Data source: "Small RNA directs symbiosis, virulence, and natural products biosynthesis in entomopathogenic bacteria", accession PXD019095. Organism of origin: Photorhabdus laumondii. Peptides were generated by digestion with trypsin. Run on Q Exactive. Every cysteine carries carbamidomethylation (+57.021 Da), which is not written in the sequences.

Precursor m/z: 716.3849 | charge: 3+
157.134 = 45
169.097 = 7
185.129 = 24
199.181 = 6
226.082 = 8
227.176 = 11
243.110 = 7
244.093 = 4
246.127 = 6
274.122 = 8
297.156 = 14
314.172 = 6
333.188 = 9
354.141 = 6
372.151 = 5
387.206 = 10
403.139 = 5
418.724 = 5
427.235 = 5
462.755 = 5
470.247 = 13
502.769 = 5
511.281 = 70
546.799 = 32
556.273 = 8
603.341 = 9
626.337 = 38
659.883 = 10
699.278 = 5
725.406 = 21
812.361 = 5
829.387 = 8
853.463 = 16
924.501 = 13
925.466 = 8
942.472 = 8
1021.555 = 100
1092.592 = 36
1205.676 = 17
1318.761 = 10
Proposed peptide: AIENQCILLAPAQVGVHGTR [near certain]
Elemental formula: C92H155N29O28S; Theoretical neutral mass: 2146.1317 Da; Precursor mass error: +0.5 ppm; Bond coverage: 13 of 19; Neutral mass: 2146.133 Da
Fragment assignments:
157.134 = 45 (a2)
169.097 = 7 (internal-AP)
185.129 = 24 (b2)
199.181 = 6 (internal-IL-CO)
226.082 = 8 (internal-EN-H2O)
227.176 = 11 (internal-IL)
243.110 = 7 (internal-NQ)
244.093 = 4 (internal-EN)
246.127 = 6 (internal-CI-CO)
274.122 = 8 (internal-CI)
297.156 = 14 (internal-PAQ)
314.172 = 6 (b3)
333.188 = 9 (y3)
354.141 = 6 (internal-ENQ-H2O)
372.151 = 5 (internal-ENQ)
387.206 = 10 (internal-CIL)
403.139 = 5 (internal-NQC)
418.724 = 5 (y8-NH3(2+))
427.235 = 5 (y8(2+))
462.755 = 5 (y9(2+))
470.247 = 13 (y4)
502.769 = 5 (y10-NH3(2+))
511.281 = 70 (y10(2+))
546.799 = 32 (y11(2+))
556.273 = 8 (b5)
603.341 = 9 (y12(2+))
626.337 = 38 (y6)
659.883 = 10 (y13(2+))
699.278 = 5 (b6-NH3)
725.406 = 21 (y7)
812.361 = 5 (b7-NH3)
829.387 = 8 (b7)
853.463 = 16 (y8)
924.501 = 13 (y9)
925.466 = 8 (?)
942.472 = 8 (b8)
1021.555 = 100 (y10)
1092.592 = 36 (y11)
1205.676 = 17 (y12)
1318.761 = 10 (y13)